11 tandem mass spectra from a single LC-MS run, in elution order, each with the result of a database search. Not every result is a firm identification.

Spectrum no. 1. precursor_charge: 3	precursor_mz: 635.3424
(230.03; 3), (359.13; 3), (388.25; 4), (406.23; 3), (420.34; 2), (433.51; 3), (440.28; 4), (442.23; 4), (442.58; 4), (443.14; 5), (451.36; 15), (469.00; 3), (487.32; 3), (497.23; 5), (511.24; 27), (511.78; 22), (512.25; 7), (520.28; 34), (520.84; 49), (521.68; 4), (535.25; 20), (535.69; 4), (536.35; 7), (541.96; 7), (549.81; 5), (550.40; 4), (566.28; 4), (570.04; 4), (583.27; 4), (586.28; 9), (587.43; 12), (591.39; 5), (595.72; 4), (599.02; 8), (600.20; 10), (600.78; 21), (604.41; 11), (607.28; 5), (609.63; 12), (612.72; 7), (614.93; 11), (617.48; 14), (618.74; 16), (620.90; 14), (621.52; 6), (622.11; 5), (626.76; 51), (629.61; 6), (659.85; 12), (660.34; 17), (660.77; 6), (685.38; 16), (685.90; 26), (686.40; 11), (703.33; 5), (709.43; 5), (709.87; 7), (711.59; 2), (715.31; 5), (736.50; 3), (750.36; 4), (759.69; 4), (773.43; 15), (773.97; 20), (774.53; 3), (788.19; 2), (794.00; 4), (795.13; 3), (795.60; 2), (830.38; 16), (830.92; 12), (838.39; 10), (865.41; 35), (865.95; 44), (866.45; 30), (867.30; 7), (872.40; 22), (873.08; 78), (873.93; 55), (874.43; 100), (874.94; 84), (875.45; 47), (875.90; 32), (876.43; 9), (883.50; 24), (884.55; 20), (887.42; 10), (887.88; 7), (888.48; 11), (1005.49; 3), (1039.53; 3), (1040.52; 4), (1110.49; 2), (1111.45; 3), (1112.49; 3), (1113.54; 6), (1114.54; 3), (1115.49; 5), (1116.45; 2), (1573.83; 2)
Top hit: [+304.2071]-TESQDRPAEVQLAR (99%)
Fragment matches: y3 at 359.13, y4 at 487.32, y5 at 586.28, y6 at 715.31, y8 at 883.50, y8 2+ at 442.23, y9 at 1039.53, y9 2+ at 520.28, y12 2+ at 685.38, b1 at 406.23, b2 at 535.25, b4 at 750.36, b9 2+ at 659.85, b10 2+ at 709.43, b11 2+ at 773.43, b12 2+ at 830.38, b13 2+ at 865.95, b3-H2O at 604.41, b6 2+ or y9-H2O 2+ at 511.24

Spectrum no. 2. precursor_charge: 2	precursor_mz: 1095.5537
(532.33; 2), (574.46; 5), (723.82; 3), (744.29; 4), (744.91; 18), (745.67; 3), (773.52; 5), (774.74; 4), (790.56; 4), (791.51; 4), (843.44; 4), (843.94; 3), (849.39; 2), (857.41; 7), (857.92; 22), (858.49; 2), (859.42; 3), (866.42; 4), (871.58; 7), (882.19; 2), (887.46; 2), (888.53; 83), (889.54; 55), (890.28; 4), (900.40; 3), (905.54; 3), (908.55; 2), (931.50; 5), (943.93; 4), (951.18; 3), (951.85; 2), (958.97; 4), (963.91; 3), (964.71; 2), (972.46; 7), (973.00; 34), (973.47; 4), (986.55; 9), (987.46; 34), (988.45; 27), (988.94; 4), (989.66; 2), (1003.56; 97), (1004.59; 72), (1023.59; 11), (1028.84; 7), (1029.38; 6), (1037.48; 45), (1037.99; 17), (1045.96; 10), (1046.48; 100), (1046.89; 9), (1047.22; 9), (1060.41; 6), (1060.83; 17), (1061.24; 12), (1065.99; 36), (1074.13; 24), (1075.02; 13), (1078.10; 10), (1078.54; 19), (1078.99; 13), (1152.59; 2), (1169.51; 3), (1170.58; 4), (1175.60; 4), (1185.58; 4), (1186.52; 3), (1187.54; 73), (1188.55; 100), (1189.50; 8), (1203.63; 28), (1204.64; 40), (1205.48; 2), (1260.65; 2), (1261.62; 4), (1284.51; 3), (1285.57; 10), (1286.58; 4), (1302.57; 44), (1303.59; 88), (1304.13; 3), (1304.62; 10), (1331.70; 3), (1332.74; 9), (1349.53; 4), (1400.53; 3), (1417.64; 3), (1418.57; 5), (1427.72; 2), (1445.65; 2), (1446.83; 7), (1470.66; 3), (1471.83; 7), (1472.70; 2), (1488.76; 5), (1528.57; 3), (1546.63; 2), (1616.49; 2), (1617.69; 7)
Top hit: [+304.2071]-LRAQDDAEGARPETEEV (99%)
Fragment matches: y7 at 859.42, y9 at 987.46, y11 at 1187.54, y12 at 1302.57, y13 at 1417.64, b2 at 574.46, b4 at 773.52, b5 at 888.53, b6 at 1003.56, b8 at 1203.63, b9 at 1260.65, b10 at 1331.70, b16 2+ at 1037.48, y11-H2O at 1169.51, y11-NH3 at 1170.58, y12-H2O at 1284.51, y12-NH3 at 1285.57, y13-NH3 at 1400.53, b5-NH3 at 871.58, b6-NH3 at 986.55, b8-H2O at 1185.58, b11-NH3 at 1470.66, a8 at 1175.60, b5 isotope at 889.54, b6 isotope at 1004.59, y12-NH3 isotope at 1286.58

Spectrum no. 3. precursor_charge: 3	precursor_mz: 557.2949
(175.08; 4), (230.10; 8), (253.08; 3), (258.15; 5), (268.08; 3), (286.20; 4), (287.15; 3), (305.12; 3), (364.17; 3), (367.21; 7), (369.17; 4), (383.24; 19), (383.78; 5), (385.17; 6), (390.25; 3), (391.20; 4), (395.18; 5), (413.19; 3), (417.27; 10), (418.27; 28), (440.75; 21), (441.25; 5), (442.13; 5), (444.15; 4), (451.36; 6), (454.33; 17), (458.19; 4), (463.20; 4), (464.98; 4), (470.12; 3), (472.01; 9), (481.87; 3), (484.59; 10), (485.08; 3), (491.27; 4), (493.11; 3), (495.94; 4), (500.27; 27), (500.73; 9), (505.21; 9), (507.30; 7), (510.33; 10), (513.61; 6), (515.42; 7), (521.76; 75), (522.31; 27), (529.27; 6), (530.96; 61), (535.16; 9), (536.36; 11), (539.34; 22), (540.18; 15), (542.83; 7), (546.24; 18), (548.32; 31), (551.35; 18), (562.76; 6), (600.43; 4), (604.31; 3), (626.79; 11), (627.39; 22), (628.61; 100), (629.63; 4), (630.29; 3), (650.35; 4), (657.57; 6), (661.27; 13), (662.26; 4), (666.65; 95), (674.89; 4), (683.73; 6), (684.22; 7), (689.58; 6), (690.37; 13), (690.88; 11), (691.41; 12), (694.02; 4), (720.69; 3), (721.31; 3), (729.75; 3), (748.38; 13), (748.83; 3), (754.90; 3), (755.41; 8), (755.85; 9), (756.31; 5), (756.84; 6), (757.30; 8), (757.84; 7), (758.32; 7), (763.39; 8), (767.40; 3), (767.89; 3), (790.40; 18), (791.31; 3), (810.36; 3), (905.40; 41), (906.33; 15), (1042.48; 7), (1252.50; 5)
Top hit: [+304.2071]-IPLHDEDEIER (99%)
Fragment matches: y1 at 175.08, y3 at 417.27, y4 at 546.24, y5 at 661.27, y6 at 790.40, y7 at 905.40, y8 at 1042.48, y8 2+ at 521.76, y10 at 1252.50, y10 2+ at 626.79, b1 at 418.27, b2 at 515.42, b3 at 628.61, b4 2+ at 383.24, b5 2+ at 440.75, b6 2+ at 505.21, b7 2+ at 562.76, b8 2+ at 627.39, b10 2+ at 748.38, y4-NH3 at 529.27, a1 at 390.25, a3 at 600.43, precursor-H2O 3+ at 551.35, b3 isotope at 629.63, y5 isotope at 662.26, y6 isotope at 791.31, y7 isotope at 906.33

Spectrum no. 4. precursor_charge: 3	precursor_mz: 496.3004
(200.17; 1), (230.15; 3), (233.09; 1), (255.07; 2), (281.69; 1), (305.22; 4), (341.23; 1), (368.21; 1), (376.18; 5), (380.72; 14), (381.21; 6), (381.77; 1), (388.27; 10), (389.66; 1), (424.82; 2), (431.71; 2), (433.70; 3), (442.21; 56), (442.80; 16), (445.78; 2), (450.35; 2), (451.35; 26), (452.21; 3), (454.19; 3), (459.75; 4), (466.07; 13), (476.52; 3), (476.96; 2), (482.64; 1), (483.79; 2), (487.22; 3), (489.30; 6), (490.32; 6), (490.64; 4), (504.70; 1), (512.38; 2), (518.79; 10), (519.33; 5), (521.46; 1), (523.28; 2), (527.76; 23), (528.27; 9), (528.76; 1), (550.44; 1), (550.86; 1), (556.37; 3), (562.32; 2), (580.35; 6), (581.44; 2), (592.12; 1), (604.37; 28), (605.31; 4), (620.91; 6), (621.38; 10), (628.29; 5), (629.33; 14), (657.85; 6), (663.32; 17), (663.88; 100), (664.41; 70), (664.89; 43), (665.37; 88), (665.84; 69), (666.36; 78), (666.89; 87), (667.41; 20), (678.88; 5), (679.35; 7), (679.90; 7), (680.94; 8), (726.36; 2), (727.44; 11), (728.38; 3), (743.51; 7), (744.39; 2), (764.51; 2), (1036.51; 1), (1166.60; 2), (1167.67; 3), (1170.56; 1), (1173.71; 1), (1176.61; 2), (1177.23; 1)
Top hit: [+304.2071]-ALDRFEK[+304.2071] (90%)
Fragment matches: y1 at 451.35, y2 at 580.35, y3 at 727.44, y4 2+ at 442.21, y6 2+ at 556.37, b1 at 376.18, b2 at 489.30, b3 at 604.37, b4 2+ at 380.72, b5 2+ at 454.19, b6 2+ at 518.79, y2-H2O at 562.32, b4-NH3 at 743.51, y1 isotope at 452.21, y2 isotope at 581.44, b3 isotope at 605.31, y3 isotope at 728.38, b4-NH3 isotope at 744.39

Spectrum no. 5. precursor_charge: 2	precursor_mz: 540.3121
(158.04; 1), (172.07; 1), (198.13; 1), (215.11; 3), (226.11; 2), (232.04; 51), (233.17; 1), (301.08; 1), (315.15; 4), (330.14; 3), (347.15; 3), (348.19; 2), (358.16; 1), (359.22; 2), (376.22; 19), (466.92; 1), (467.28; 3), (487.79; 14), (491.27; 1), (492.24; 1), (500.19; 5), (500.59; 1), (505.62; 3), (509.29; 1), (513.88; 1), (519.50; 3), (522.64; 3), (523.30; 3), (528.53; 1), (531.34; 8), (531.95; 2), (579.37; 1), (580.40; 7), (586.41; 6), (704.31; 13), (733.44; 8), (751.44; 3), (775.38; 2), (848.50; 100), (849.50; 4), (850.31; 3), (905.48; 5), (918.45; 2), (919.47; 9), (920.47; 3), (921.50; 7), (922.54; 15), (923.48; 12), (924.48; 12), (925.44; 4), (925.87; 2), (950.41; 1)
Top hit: [+304.2071]-APLFDGR (80%); alternatively [+304.2071]-APIFDGR (20%)
Mass alone cannot separate the I and L versions.
Fragment matches, assuming the first: y2 at 232.04, y3 at 347.15, y6 at 704.31, b1 at 376.22, b3 at 586.41, b4 at 733.44, b5 at 848.50, b6 at 905.48, y2-NH3 at 215.11, y3-NH3 at 330.14, precursor-H2O 2+ at 531.34, b5 isotope at 849.50

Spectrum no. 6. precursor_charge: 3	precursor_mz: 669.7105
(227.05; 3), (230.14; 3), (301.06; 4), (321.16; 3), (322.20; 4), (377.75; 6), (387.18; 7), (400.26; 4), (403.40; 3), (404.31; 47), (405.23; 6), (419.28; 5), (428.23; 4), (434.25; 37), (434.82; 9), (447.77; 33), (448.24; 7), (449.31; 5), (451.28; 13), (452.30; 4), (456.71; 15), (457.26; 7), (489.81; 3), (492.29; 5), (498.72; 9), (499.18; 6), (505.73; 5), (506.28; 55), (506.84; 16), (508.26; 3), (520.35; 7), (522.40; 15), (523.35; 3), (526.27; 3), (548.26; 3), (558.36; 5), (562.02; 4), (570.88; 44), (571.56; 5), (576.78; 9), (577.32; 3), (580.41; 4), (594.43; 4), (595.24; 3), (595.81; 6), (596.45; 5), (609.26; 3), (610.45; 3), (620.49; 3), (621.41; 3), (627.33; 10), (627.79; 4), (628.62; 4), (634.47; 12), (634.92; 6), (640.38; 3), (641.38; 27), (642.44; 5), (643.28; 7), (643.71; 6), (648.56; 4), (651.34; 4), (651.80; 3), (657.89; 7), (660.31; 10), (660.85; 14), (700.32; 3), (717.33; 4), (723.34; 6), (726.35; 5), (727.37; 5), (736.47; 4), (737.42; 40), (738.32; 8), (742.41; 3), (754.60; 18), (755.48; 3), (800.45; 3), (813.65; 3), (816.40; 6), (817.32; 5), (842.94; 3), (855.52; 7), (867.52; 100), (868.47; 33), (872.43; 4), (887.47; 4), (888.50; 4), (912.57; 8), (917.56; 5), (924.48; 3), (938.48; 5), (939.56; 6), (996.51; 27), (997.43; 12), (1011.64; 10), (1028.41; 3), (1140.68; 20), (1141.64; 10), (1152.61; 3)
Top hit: [+304.2071]-VPGPVTGVEPEPGGGVVR (90%)
Fragment matches: y7 at 641.38, y9 2+ at 434.25, y10 at 996.51, y10 2+ at 498.72, y12 at 1152.61, y12 2+ at 576.78, y13 2+ at 627.33, b1 at 404.31, b3 at 558.36, b6 at 855.52, b7 at 912.57, b8 at 1011.64, b8 2+ at 506.28, b9 at 1140.68, b9 2+ at 570.88, b5-H2O at 736.47, y9 or b16 2+ at 867.52, b1 isotope at 405.23, y7 isotope at 642.44, y10 isotope at 997.43, b9 isotope at 1141.64

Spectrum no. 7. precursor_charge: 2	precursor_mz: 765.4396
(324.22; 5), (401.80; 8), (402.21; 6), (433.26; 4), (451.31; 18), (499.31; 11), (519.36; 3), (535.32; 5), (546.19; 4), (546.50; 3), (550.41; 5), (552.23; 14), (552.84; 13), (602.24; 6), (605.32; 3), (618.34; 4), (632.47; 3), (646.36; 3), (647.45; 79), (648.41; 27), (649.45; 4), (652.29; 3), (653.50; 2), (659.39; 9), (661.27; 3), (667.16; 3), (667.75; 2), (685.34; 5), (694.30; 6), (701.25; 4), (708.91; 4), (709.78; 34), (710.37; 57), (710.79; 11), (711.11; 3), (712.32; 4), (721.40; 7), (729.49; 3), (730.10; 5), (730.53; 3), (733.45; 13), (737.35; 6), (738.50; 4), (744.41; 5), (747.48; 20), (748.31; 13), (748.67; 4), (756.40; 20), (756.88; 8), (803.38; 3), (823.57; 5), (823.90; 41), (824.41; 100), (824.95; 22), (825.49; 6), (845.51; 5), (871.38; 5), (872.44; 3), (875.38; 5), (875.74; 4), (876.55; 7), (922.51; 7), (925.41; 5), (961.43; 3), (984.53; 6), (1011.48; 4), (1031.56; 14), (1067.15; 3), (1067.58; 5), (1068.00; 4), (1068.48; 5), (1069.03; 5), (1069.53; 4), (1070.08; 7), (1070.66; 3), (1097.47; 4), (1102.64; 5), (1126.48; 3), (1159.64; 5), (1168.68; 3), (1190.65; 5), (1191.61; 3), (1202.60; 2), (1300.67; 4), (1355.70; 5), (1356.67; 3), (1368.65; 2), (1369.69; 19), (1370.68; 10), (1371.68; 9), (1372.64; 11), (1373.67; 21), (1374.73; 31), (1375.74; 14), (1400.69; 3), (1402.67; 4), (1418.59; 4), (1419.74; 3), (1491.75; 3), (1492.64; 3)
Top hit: [+304.2071]-GAILWGEAGPVR (90%)
Fragment matches: y5 at 499.31, y7 at 685.34, y8 at 871.38, y9 at 984.53, y10 at 1097.47, y11 at 1168.68, b2 at 433.26, b3 at 546.19, b4 at 659.39, b5 at 845.51, b7 at 1031.56, b8 at 1102.64, b9 at 1159.64, b11 at 1355.70, precursor-H2O 2+ at 756.40, y8 isotope at 872.44, b11 isotope at 1356.67

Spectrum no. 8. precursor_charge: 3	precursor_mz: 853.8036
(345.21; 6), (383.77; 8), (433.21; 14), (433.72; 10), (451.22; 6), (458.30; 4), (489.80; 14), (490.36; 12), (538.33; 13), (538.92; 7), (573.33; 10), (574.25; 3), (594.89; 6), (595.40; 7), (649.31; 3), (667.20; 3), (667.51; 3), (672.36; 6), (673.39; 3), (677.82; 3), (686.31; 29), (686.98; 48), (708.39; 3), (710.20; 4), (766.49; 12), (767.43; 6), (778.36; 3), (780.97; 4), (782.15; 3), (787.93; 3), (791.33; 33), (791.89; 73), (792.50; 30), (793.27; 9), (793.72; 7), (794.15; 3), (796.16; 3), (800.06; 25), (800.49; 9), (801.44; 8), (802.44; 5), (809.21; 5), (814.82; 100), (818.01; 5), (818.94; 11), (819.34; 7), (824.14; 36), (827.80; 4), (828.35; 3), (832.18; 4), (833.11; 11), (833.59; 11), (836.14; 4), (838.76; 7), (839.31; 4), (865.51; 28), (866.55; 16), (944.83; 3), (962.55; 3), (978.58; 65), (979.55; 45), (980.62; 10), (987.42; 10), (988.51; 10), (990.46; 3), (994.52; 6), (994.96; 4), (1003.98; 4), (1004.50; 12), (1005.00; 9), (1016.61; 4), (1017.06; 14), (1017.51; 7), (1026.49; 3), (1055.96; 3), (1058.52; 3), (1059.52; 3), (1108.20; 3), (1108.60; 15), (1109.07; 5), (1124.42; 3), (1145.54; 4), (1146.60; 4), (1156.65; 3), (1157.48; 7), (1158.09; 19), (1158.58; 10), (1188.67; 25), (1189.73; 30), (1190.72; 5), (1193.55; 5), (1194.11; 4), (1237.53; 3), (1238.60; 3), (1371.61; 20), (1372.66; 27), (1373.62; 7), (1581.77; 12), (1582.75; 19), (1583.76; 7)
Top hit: [+304.2071]-FNTVVLPLPESADAEVDIVAR (99%)
Fragment matches: y3 at 345.21, y4 at 458.30, y5 at 573.33, y6 at 672.36, y7 at 801.44, y9 at 987.42, y10 at 1058.52, y11 at 1145.54, y13 at 1371.61, y13 2+ at 686.31, y15 at 1581.77, y15 2+ at 791.89, b4 at 766.49, b5 at 865.51, b5 2+ at 433.21, b6 at 978.58, b6 2+ at 489.80, b8 at 1188.67, b18 2+ at 1108.20, b19 2+ at 1158.09, y19-H2O 2+ at 988.51, b3-H2O at 649.31, a2 at 538.33, y5 isotope at 574.25, y6 isotope at 673.39, b4 isotope at 767.43, y7 isotope at 802.44, b5 isotope at 866.55, b6 isotope at 979.55

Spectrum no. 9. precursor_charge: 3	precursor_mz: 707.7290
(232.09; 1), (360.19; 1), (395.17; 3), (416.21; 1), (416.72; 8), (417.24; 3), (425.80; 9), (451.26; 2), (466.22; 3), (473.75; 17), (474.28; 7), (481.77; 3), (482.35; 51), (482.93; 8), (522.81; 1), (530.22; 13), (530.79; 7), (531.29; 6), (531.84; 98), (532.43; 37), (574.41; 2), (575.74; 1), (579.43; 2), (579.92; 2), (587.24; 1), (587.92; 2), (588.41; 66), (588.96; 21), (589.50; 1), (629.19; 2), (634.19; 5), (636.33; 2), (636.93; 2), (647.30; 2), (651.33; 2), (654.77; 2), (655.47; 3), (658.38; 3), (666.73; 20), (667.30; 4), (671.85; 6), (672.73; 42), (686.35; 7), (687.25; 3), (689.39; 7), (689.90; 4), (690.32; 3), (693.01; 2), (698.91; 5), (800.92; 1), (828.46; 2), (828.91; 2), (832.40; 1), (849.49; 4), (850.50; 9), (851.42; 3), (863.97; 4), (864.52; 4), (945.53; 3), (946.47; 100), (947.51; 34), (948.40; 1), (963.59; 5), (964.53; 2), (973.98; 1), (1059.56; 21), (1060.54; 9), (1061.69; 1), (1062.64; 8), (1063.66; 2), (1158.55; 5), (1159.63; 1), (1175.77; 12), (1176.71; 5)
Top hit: [+304.2071]-FSPTLLVLPYGYAYGR (99%)
Fragment matches: y3 at 395.17, y4 at 466.22, y6 at 686.35, y7 at 849.49, y8 at 946.47, y8 2+ at 473.75, y9 at 1059.56, y9 2+ at 530.22, y10 at 1158.55, b5 at 850.50, b6 at 963.59, b6 2+ at 482.35, b7 at 1062.64, b7 2+ at 531.84, b8 at 1175.77, b8 2+ at 588.41, b12 2+ at 828.46, b13 2+ at 863.97, y6 isotope at 687.25, b5 isotope at 851.42, y8 isotope at 947.51, b6 isotope at 964.53, y9 isotope at 1060.54, b7 isotope at 1063.66, y10 isotope at 1159.63, b8 isotope at 1176.71

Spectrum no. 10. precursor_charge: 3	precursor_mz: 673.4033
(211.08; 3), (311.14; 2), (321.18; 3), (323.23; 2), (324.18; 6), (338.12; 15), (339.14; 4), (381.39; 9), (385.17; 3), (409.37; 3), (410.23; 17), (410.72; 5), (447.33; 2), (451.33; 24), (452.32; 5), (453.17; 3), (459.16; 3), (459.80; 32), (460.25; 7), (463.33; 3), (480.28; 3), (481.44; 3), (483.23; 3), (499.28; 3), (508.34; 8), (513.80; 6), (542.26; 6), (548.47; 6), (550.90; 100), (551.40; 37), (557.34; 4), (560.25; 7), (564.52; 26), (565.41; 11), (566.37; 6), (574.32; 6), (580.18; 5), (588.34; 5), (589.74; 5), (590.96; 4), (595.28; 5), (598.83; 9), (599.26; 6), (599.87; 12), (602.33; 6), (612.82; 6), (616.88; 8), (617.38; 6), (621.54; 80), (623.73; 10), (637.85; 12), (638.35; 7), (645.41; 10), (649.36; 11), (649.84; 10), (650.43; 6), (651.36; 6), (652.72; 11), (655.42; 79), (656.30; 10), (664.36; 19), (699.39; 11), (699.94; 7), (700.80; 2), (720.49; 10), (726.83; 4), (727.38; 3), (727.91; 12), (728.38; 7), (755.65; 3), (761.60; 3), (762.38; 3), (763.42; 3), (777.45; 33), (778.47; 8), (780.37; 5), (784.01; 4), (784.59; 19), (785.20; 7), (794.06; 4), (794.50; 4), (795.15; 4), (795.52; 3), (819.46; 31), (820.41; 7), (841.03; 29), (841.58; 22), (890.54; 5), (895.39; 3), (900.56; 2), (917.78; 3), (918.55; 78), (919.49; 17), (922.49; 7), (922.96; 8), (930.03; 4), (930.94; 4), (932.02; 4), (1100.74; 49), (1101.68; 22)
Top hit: [+304.2071]-AASDLGVPLIGVGLLYR (99%)
Fragment matches: y2 at 338.12, y3 at 451.33, y4 at 564.52, y6 at 720.49, y7 at 777.45, y8 at 890.54, y10 at 1100.74, y10 2+ at 550.90, b2 at 447.33, b4 at 649.36, b5 at 762.38, b6 at 819.46, b6 2+ at 410.23, b7 at 918.55, b7 2+ at 459.80, b11 2+ at 649.84, b12 2+ at 699.39, b13 2+ at 727.91, b14 2+ at 784.59, b15 2+ at 841.03, y2-NH3 at 321.18, b7-H2O at 900.56, b10 2+ or y5 at 621.54, y3 isotope at 452.32, y4 isotope at 565.41, y7 isotope at 778.47, b6 isotope at 820.41, b7 isotope at 919.49, y10 isotope at 1101.68

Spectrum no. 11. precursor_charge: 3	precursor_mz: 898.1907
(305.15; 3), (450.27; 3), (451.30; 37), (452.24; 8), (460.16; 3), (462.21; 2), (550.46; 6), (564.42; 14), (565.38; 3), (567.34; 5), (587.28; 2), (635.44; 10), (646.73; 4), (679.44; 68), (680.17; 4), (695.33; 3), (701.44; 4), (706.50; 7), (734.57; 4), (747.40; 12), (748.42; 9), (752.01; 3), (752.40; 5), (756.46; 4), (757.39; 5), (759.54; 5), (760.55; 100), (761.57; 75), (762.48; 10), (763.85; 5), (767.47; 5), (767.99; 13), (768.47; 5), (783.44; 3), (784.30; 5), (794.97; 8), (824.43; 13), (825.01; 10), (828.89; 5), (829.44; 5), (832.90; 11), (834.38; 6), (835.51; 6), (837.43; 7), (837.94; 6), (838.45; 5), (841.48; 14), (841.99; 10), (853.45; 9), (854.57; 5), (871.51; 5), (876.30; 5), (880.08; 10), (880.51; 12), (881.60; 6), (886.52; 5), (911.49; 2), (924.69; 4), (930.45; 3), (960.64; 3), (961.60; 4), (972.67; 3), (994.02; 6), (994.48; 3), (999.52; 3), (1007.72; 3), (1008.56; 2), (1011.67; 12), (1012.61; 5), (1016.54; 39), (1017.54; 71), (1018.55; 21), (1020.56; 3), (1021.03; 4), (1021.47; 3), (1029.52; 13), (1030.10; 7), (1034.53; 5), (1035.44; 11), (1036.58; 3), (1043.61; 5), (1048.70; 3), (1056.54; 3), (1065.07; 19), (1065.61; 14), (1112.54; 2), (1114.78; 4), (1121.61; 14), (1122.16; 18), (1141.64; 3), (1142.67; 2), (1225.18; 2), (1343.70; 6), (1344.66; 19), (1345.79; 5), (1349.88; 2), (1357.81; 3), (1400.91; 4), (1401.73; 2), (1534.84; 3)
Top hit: [+304.2071]-AALALGELADNGPLASAFAALK[+304.2071] (90%)
Fragment matches: y1 at 451.30, y2 at 564.42, y3 at 635.44, y4 at 706.50, y5 at 853.45, y6 at 924.69, y7 at 1011.67, y11 at 1349.88, b7 at 930.45, b8 at 1043.61, b11 at 1343.70, b12 at 1400.91, b15 2+ at 841.48, b19 2+ at 1029.52, b20 2+ at 1065.07, b21 2+ at 1121.61, y5-H2O at 835.51, y1 isotope at 452.24, y2 isotope at 565.38, y5 isotope at 854.57, y7 isotope at 1012.61, b12 isotope at 1401.73

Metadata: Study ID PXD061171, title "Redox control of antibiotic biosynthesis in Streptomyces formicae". The sample analysed here came from Streptomyces formicae. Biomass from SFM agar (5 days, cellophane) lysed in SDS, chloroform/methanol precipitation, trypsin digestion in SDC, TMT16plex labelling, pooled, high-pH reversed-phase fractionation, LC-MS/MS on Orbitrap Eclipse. Recorded for this sample: material: whole-cell biomass; medium: SFM agar; time: 5 days growth. Protease: trypsin. Data were collected with CID fragmentation on Orbitrap Eclipse. Low-resolution MS/MS; allow 0.5 m/z on fragment masses.